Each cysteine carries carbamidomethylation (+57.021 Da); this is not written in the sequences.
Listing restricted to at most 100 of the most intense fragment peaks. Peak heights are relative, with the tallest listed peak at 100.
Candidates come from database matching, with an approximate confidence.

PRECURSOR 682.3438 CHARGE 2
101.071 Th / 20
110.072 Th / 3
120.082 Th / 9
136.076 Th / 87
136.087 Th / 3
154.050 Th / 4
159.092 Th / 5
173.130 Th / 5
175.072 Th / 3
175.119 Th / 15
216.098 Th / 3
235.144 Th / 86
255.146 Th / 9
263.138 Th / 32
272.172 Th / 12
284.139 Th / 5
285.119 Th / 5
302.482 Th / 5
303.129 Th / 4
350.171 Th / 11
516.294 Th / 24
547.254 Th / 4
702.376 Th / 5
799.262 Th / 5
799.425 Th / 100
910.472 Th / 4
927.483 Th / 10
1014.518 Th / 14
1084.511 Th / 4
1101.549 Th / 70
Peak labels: y1 at 175.119; y2 at 272.172; y4 at 516.294; y5 at 702.376; y6 at 799.425; y7 at 927.483; y8 at 1014.518; y9 at 1101.549; b2 at 263.138; b3 at 350.171; y2-NH3 at 255.146; y9-NH3 at 1084.511; b5-H2O at 547.254; a2 at 235.144; internal SS at 175.072; internal SQ at 216.098; internal PW at 284.139; internal SSQ-H2O at 285.119; internal SSQ at 303.129; Q immonium at 101.071; F immonium at 120.082; Y immonium at 136.076; W immonium at 159.092
Proposed sequence: YVSSQPWPFPR - 99%
Modified residues: none
Elemental formula: C66H90N16O16
Mass error: +0.7 ppm
Cleavages seen: 8 of 10
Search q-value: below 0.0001
Measured neutral mass: 1362.673 Da
Residues whose order the peaks leave open: Y1-V2, P8-F9

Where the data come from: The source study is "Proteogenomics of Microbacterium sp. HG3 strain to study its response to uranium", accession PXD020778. The biological source of the sample is Microbacterium sp. The sample: strain: HG3. The protease here was trypsin. The peptides were measured on Q Exactive HF.